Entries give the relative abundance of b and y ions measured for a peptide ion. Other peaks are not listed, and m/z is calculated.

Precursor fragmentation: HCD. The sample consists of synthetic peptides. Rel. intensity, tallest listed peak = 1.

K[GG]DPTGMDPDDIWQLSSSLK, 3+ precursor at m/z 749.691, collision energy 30
* 948.51/1.00 [y8]
* 634.38/0.66 [y6]
* 762.44/0.66 [y7]
* 859.36/0.50 [b7]
* 521.29/0.47 [y5]
* 358.17/0.31 [b2]
* 1186.47/0.29 [b10]
* 744.33/0.27 [b6]
* 694.86/0.23 [y12²⁺]
* 1299.55/0.21 [b11]
* 434.26/0.18 [y4]
* 147.11/0.14 [y1]
* 474.76/0.13 [y8²⁺]
* 593.74/0.13 [b10²⁺]
* 613.29/0.11 [b5]
* 1176.63/0.09 [y10]
* 347.23/0.08 [y3]
* 1061.60/0.08 [y9]
* 260.20/0.07 [y2]
* 650.28/0.07 [b11²⁺]
* 1291.65/0.06 [y11]
* 1388.71/0.06 [y12]
* 261.15/0.04 [y5²⁺]
* 945.45/0.04 [y17²⁺]
* 743.32/0.03 [b12²⁺]
* 1071.44/0.03 [b9]

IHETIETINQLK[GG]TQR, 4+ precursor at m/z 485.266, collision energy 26
* 481.24/1.00 [b4]
* 404.23/0.68 [y3]
* 501.28/0.65 [y7²⁺]
* 608.34/0.63 [y9²⁺]
* 646.36/0.49 [y4]
* 594.32/0.44 [b5]
* 672.87/0.36 [y10²⁺]
* 759.45/0.30 [y5]
* 557.82/0.29 [y8²⁺]
* 1001.55/0.26 [y7]
* 723.37/0.18 [b6]
* 323.69/0.17 [y4²⁺]
* 251.15/0.16 [b2]
* 887.51/0.16 [y6]
* 303.18/0.13 [y2]
* 824.41/0.13 [b7]
* 175.12/0.12 [y1]
* 380.19/0.11 [b3]
* 444.26/0.10 [y6²⁺]
* 362.19/0.06 [b6²⁺]
* 380.23/0.06 [y5²⁺]
* 372.22/0.04 [y8³⁺]
* 405.90/0.04 [y9³⁺]
* 590.30/0.04 [b10²⁺]
* 646.85/0.04 [b11²⁺]
* 412.71/0.03 [b7²⁺]
* 563.30/0.03 [y13³⁺]

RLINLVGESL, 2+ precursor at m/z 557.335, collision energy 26
* 895.54/1.00 [b8]
* 709.47/0.99 [b6]
* 219.13/0.84 [y2]
* 610.40/0.37 [b5]
* 766.49/0.31 [b7]
* 982.57/0.27 [b9]
* 132.10/0.18 [y1]
* 355.24/0.12 [b6²⁺]
* 383.75/0.08 [b7²⁺]
* 405.20/0.08 [y4]
* 497.32/0.08 [b4]
* 491.79/0.07 [b9²⁺]
* 504.27/0.07 [y5]
* 383.28/0.06 [b3]
* 448.27/0.06 [b8²⁺]
* 305.71/0.05 [b5²⁺]
* 348.18/0.03 [y3]
* 270.19/0.01 [b2]
* 617.35/0.01 [y6]

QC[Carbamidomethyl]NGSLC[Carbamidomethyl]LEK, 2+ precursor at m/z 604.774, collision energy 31
* 920.45/1.00 [y8]
* 806.41/0.83 [y7]
* 549.27/0.77 [y4]
* 662.35/0.56 [y5]
* 147.11/0.48 [y1]
* 389.24/0.44 [y3]
* 749.39/0.43 [y6]
* 276.16/0.41 [y2]
* 289.10/0.19 [b2]
* 1080.48/0.19 [y9]
* 540.74/0.03 [y9²⁺]
* 660.28/0.03 [b6]
* 1062.43/0.03 [b9]
* 460.16/0.02 [b4]
* 460.73/0.02 [y8²⁺]

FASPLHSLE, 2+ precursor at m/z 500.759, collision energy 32
* 219.11/1.00 [b2]
* 782.40/0.69 [y7]
* 485.24/0.65 [y4]
* 695.37/0.47 [y6]
* 148.06/0.31 [y1]
* 853.44/0.23 [y8]
* 598.32/0.15 [y5]
* 306.14/0.13 [b3]
* 261.14/0.06 [y2]
* 391.71/0.04 [y7²⁺]
* 653.34/0.04 [b6]
* 740.37/0.04 [b7]
* 370.69/0.03 [b7²⁺]

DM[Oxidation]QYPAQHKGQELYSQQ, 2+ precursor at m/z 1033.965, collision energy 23
* 960.93/1.00 [b16²⁺]
* 976.45/0.67 [y16²⁺]
* 554.19/0.58 [b4]
* 391.13/0.50 [b3]
* 853.39/0.50 [b14²⁺]
* 362.17/0.25 [y3]
* 525.23/0.25 [y4]
* 757.37/0.25 [y13²⁺]
* 952.44/0.25 [y8]
* 275.14/0.17 [y2]
* 838.90/0.17 [y14²⁺]
* 896.90/0.17 [b15²⁺]
* 902.93/0.17 [y15²⁺]
* 1513.74/0.17 [y13]
* 638.31/0.08 [y5]
* 987.40/0.08 [b8]
* 1080.53/0.08 [y9]
* 1217.59/0.08 [y10]